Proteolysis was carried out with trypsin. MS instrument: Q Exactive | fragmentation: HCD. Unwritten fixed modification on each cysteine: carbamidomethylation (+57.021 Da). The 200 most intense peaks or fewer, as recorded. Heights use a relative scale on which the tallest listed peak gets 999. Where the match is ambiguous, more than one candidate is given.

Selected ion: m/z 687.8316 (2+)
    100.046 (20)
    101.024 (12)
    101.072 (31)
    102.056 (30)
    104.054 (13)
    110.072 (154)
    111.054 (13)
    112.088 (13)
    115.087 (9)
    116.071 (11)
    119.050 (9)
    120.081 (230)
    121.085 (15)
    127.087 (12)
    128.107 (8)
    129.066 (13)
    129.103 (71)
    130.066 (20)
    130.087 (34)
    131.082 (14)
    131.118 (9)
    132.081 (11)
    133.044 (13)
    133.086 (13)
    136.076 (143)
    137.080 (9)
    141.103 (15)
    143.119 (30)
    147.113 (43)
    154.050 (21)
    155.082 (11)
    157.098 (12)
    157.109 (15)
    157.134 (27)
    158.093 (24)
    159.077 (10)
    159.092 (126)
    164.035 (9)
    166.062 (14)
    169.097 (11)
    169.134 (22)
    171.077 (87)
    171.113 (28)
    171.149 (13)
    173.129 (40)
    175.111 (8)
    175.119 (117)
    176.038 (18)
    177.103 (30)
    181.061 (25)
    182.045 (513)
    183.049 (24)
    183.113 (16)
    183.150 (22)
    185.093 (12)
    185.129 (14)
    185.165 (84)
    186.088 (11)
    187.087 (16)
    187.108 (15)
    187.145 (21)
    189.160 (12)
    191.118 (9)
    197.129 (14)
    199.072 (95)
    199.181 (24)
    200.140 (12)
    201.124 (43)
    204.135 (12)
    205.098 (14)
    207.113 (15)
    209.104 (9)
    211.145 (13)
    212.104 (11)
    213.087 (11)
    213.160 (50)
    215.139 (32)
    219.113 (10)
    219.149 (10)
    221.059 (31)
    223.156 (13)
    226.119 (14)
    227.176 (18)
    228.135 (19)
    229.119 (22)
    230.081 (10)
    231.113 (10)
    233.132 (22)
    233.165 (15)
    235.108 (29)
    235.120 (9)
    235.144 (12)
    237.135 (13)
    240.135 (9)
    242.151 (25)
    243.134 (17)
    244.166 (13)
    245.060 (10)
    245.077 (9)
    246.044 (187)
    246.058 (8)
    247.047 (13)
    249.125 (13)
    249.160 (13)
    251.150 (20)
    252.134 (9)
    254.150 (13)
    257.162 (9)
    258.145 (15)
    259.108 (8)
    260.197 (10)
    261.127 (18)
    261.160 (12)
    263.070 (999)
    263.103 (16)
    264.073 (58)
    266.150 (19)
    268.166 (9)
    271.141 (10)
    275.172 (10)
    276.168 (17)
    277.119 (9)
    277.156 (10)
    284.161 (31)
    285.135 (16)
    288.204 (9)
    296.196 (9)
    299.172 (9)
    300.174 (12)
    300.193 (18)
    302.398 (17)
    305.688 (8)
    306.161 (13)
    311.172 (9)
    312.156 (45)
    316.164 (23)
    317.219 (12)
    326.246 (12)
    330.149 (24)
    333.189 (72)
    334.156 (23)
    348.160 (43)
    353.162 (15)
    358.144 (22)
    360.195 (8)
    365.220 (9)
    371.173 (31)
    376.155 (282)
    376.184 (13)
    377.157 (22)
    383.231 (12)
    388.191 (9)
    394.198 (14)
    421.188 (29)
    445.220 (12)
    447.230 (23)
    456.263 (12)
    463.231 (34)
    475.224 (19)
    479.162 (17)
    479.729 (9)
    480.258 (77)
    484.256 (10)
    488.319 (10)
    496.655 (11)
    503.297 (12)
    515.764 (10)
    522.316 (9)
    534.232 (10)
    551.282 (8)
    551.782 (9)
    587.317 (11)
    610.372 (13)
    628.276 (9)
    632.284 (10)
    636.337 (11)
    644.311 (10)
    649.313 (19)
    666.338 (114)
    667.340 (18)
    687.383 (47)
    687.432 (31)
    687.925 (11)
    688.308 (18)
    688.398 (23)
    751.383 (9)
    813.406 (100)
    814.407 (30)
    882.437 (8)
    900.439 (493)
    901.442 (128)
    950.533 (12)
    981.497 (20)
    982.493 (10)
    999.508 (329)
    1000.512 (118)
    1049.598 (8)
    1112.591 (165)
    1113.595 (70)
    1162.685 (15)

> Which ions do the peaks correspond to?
{"263.070": "b2", "900.439": "y7", "999.508": "y8", "376.155": "b3", "120.081": "immonium F", "1112.591": "y9", "901.442": "y7 M+1", "159.092": "immonium W", "1000.512": "y8 M+1", "175.119": "y1", "666.338": "y5", "813.406": "y6", "199.072": "b2-CH4SO", "185.165": "int IV-CO", "480.258": "y4", "333.189": "y3", "1113.595": "y9 M+1", "264.073": "b2 M+1", "213.160": "int IV", "312.156": "b3-CH4SO", "348.160": "a3", "463.231": "y4-NH3", "177.103": "int FG-CO", "814.407": "y6 M+1", "421.188": "int SFW", "235.108": "int SF", "158.093": "y1-NH3", "334.156": "int FW", "316.164": "y3-NH3", "447.230": "a4", "233.132": "int M[+15.9949]I-CO", "358.144": "b3-H2O", "377.157": "b3 M+1", "981.497": "y8-H2O", "475.224": "b4", "649.313": "y5-NH3", "300.193": "int IVS", "667.340": "y5 M+1", "261.127": "int M[+15.9949]I", "276.168": "y2", "157.109": "y1-H2O", "187.108": "int VS", "121.085": "immonium F M+1", "207.113": "int SF-CO", "205.098": "int FG", "131.082": "int GT-CO", "112.088": "immonium R-NH3", "306.161": "int FW-CO", "104.054": "immonium M", "169.097": "int VS-H2O", "245.060": "b2-H2O", "159.077": "int GT", "982.493": "y8-H2O M+1", "360.195": "int M[+15.9949]IV"}

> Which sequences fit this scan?
DM[+15.9949]IVSFWFGTR [99%]